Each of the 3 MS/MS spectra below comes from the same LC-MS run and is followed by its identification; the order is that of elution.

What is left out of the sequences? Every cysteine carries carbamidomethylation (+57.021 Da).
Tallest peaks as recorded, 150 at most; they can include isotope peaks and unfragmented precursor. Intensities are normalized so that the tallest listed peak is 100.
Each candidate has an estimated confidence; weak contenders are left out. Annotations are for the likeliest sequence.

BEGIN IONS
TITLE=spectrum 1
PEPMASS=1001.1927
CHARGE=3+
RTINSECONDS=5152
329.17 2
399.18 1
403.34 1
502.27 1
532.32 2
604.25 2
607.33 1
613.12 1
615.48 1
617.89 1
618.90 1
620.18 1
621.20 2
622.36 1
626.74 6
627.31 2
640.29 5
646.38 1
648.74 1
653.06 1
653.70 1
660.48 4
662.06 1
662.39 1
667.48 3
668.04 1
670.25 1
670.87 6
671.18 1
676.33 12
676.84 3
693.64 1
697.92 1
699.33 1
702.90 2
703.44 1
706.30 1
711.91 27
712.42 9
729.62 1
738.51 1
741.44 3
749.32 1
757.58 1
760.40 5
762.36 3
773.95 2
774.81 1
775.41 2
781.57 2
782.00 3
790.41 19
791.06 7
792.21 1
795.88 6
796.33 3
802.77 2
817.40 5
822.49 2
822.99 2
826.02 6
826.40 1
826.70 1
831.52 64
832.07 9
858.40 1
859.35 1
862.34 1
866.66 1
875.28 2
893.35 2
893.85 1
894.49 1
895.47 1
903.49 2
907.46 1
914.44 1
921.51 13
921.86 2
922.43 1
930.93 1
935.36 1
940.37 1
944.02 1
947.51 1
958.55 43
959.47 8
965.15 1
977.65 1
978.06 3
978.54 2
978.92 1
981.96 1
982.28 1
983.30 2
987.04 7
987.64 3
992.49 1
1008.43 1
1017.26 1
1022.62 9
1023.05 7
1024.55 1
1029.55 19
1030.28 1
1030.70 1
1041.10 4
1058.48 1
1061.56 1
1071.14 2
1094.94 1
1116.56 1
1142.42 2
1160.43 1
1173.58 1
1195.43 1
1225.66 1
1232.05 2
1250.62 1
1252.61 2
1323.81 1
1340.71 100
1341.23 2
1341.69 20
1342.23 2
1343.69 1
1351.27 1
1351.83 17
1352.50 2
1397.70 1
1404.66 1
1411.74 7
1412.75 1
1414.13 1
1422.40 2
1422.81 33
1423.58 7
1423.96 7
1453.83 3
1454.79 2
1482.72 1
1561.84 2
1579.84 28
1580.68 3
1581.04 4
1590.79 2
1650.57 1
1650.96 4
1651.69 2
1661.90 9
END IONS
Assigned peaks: y6 = 762.36, y8 +PV = 958.55, y9 +A = 1029.55, y12 +PTL = 1340.71, y12^2 = 670.87, y13 +A = 1411.74, y15 +PA = 1579.84, y15^2 = 790.41, y16 +A = 1650.96, y16^2 = 826.02, y20^2 = 1041.10, b8 = 921.51, b12 = 1351.83, b12^2 = 676.33, b13 +A = 1422.81, b13^2 = 711.91, b14^2 +P = 760.40, b15^2 +A = 795.88, b16 +A = 1661.90, b16^2 = 831.52, b19^2 +PTL = 987.04, b20^2 +A = 1022.62, y15-H2O^2 = 781.57, b8-H2O = 903.49, b19-H2O^2 = 978.06, y8+i = 959.47, y13+i = 1412.75, y15+i = 1580.68
Candidate peptides:
  IFLHHSSVPYAVAPAAPTLAPVTEEEVR, near certain, 99%

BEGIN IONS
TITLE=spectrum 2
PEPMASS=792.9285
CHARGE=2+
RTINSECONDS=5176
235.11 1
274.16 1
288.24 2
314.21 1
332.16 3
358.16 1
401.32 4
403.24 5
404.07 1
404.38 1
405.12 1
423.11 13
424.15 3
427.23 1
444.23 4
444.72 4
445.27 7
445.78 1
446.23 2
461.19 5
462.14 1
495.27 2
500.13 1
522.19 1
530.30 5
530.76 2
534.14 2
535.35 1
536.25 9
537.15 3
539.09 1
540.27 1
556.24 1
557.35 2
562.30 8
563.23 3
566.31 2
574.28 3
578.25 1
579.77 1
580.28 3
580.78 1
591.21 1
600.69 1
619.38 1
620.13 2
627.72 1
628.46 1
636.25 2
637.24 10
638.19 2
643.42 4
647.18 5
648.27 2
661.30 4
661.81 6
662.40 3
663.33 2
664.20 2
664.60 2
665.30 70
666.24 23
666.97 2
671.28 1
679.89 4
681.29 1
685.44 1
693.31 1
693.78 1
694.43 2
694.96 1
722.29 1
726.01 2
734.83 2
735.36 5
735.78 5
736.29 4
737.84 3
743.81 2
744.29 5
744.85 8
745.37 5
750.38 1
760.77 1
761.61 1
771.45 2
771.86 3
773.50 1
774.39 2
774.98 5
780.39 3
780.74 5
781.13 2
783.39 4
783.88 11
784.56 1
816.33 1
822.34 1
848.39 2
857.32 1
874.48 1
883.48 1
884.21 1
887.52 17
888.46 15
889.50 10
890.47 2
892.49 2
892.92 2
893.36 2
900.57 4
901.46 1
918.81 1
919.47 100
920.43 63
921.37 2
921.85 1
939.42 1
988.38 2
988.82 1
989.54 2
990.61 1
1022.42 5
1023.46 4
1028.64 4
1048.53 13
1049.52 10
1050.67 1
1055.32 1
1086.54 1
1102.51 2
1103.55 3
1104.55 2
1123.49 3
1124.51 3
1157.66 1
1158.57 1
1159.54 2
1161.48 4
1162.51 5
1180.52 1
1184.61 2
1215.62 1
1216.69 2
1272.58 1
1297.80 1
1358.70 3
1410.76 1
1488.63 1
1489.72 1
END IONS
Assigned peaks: y2 +LR = 288.24, y3 +L = 401.32, y4 +E = 530.30, y5 +L = 643.42, y7 +EQ = 900.57, y8 +Q = 1028.64, y11 +SNE = 1358.70, y11^2 = 679.89, p-H2O^2 = 783.88, y7+i = 901.46
Candidate peptides:
  LLSNEQEQLELLR, very likely, 90%

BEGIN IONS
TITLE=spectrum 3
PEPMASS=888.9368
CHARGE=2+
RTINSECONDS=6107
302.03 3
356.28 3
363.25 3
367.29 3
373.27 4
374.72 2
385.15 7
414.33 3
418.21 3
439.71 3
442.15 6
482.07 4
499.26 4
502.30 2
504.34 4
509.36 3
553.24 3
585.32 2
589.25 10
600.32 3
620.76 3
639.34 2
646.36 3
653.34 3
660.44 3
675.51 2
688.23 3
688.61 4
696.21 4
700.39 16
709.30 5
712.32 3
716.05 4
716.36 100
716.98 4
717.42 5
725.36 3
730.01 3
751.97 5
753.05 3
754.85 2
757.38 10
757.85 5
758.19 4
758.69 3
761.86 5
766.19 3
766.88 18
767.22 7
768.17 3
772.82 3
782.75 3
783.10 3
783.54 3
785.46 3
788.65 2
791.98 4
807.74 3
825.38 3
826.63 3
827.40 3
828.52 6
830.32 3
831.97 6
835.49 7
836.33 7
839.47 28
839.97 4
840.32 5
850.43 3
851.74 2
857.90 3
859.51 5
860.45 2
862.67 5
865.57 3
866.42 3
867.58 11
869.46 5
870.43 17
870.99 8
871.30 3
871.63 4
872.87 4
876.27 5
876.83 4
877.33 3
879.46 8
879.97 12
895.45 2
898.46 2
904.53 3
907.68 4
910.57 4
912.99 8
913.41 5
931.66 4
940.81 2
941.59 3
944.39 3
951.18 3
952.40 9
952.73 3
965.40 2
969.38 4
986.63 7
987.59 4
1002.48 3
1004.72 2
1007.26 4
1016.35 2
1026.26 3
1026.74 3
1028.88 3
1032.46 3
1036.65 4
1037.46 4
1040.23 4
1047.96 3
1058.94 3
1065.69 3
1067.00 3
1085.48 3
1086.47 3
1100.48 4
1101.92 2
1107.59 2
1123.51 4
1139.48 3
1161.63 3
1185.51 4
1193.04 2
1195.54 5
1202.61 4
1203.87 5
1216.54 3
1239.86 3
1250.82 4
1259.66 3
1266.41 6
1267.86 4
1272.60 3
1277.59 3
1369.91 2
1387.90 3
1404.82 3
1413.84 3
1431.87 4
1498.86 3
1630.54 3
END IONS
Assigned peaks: y6 = 709.30, y8 +SV = 895.45, y9 +G = 952.40, y12 +PDL = 1277.59, y14^2 +PG = 716.36, y15^2 +T = 766.88, b7 = 712.32, b8 +L = 825.38, b10 +GS = 969.38, b12 +VA = 1139.48, y12-H2O = 1259.66, p-H2O^2 = 879.97
Candidate peptides:
  MLTPGPDLGSVAFMNAR, very likely, 95%

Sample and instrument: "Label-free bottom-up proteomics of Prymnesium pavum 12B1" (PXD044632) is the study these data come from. Origin (species): Prymnesium parvum. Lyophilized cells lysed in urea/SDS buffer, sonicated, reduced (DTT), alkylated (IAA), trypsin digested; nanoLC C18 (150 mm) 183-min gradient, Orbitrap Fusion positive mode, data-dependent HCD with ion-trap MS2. Sample details: strain: 12B1; material: lyophilized cell pellet; extract: tryptic peptides (urea/SDS lysate). The digest was prepared with trypsin. The fragmentation method was CID, and the measurements were made on Orbitrap Fusion. The fragment scans are low resolution (about ±0.5 m/z).